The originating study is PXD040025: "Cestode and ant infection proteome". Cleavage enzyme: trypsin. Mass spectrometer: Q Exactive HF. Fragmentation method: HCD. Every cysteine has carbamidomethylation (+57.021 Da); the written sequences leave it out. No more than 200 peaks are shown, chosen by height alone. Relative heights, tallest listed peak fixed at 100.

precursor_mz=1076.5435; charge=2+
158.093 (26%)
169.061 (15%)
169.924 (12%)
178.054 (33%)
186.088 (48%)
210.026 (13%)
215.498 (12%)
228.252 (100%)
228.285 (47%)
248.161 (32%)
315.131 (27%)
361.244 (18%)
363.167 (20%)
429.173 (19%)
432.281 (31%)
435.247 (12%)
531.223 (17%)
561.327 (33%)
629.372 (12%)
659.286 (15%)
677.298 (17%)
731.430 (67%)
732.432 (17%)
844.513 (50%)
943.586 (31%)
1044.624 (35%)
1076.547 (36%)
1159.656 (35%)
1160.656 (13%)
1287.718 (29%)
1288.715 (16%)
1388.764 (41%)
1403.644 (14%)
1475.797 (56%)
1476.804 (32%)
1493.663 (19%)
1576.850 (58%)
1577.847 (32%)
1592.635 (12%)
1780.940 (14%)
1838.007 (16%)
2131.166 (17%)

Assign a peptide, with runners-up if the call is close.
  NAEGGFTSTQDTVLGLEALTK [0.99]

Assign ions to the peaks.
y2 = 248.161; y3 = 361.244; y4 = 432.281; y5 = 561.327; y7 = 731.430; y8 = 844.513; y9 = 943.586; y10 = 1044.624; y11 = 1159.656; y12 = 1287.718; y13 = 1388.764; y14 = 1475.797; y15 = 1576.850; y17 = 1780.940; b2 = 186.088; b3 = 315.131; b5 = 429.173; b7 = 677.298; b2-17 = 169.061; b7-18 = 659.286; b14-18 = 1403.644; a2 = 158.093; p^2+ = 1076.547; GGFT internal = 363.167; y7 M+1 = 732.432; y11 M+1 = 1160.656; y12 M+1 = 1288.715; y14 M+1 = 1476.804; y15 M+1 = 1577.847

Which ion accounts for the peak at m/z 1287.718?
Peak at m/z 1287.718, assigned y12: the last 12 residues (QDTVLGLEALTK), charge 1+.

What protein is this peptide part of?
Alpha-2-macroglobulin-like protein 1 (LOC112454689, A0A6J1PRN6, Temnothorax curvispinosus), residues 510 to 530; number of other genes with the same peptide: 1.